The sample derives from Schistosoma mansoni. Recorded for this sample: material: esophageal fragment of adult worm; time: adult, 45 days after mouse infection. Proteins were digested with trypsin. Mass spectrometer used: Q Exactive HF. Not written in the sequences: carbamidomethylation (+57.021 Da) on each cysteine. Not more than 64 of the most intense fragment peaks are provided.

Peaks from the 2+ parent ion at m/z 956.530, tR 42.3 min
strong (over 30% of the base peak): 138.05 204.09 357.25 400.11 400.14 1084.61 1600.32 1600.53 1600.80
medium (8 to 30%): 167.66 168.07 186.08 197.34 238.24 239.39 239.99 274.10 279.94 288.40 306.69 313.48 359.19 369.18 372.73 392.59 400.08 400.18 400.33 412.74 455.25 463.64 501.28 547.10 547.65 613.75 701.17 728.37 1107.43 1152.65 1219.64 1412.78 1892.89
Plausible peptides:
- EGSLIITNPHYTTKPLK [90%]
Mods: none | Chemical formula: C87H142N22O26 | Theoretical neutral mass: 1911.0466 Da | Matched intensity: 14% | Cleavages seen: 4 of 16 | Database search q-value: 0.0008 | Neutral mass: 1911.045 Da | Residues the ladder does not order: E1-S3, I6-N8, P9-K14, P15-K17
Labelled peaks:
  274.10 b3+
  357.25 y3+
  369.18 b4-H2O+
  1084.61 y9+
  1412.78 y12+